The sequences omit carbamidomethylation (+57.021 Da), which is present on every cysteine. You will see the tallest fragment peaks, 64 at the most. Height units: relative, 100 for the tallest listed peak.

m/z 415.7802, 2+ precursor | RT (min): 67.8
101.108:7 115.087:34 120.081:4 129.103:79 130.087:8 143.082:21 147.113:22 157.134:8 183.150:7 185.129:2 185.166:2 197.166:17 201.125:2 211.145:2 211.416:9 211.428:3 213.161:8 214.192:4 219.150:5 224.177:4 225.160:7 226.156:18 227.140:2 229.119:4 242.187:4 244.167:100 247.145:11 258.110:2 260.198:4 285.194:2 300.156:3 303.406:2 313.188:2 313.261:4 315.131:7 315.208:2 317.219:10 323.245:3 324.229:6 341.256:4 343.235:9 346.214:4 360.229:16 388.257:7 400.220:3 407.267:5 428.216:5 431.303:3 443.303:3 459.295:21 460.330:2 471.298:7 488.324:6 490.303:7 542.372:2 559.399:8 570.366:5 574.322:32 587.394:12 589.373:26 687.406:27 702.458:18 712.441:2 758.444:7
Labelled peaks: 147.113 y1 | 244.167 y2 | 343.235 y3 | 490.303 y4 | 589.373 y5 | 702.458 y6 | 242.187 b2 | 341.256 b3 | 488.324 b4 | 587.394 b5 | 129.103 y1-H2O | 130.087 y1-NH3 | 226.156 y2-H2O | 227.140 y2-NH3 | 224.177 b2-H2O | 225.160 b2-NH3 | 323.245 b3-H2O | 324.229 b3-NH3 | 471.298 b4-NH3 | 570.366 b5-NH3 | 285.194 b5-H2O++ | 101.108 a1 | 214.192 a2 | 313.261 a3 | 460.330 a4 | 559.399 a5 | 407.267 precursor-NH3++ | 185.166 int IV-CO | 213.161 int IV | 219.150 int VF-CO | 247.145 int VF | 346.214 int VFV | 360.229 int IVF | 120.081 imm F
Top hit: KIVFVPK - very high
Elemental formula: C42H71N9O8; Intensity explained: 63%; Bonds covered: 6 of 6; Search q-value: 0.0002; From protein: Cytochrome c1, heme protein, mitochondrial (Cyt-c1, Q9VRL0); Protein's organism: Drosophila melanogaster; Stretches of unproven order: none
Further peaks fit a co-eluting peptide: AALDAAGLK (2+), giving 143.082 b2 | 260.198 y2 | 317.219 y3 | 388.257 y4 | 459.295 y5 | 574.322 y6 | 687.406 y7 | 758.444 y8

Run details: The specimen is from Drosophila melanogaster. Peptides were generated by digestion with trypsin. Precursors were fragmented using HCD.